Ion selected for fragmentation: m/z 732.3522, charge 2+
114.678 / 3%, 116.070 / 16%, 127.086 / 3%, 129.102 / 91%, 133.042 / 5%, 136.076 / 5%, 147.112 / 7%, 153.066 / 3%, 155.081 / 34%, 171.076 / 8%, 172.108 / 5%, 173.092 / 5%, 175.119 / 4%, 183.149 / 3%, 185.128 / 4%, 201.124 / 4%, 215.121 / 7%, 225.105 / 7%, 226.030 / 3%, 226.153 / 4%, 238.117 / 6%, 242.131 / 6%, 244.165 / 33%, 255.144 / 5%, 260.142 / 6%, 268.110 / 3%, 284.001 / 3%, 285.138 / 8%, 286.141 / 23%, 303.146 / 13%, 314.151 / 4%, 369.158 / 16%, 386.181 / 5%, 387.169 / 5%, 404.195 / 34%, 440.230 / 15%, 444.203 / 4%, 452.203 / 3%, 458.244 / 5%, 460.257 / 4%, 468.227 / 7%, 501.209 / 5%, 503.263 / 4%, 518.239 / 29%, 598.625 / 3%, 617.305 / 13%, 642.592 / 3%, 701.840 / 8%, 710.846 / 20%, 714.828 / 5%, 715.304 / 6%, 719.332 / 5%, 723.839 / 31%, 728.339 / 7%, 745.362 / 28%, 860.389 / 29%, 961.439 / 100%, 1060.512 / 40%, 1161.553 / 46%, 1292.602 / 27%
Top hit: (carb)-KMTVTDQVNC(cam)PK (0.99)
Chemical formula: C59H102N18O21S2
Theoretical neutral mass: 1462.6908 Da
Share of listed intensity explained: 69%
From protein: Apolipoprotein D (APOD, P05090)
Residues: 176-187
Protein's organism: Homo sapiens
Measured neutral mass: 1462.690 Da
Residues whose order the peaks leave open: none
Peak identities:
- 147.112: y1
- 244.165: y2
- 518.239: y4
- 617.305: y5
- 745.362: y6
- 860.389: y7
- 961.439: y8
- 1161.553: y10
- 1292.602: y11
- 172.108: b1
- 303.146: b2
- 404.195: b3
- 503.263: b4
- 719.332: b6
- 1060.512: b9
- 129.102: y1-H2O
- 226.153: y2-H2O
- 501.209: y4-NH3
- 728.339: y6-NH3
- 285.138: b2-H2O
- 386.181: b3-H2O
- 387.169: b3-NH3
- 723.839: parent-NH3++
- 201.124: internal-TV
- 133.042: imm. C(cam)

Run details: The sample material stems from Homo sapiens. Sample details: material: urine; clinical group: healthy; extract: protein fraction (ultrafiltration retentate, digested); fraction: fraction 3-5; method: LC-MS/MS, Q Exactive. Fragmentation | HCD.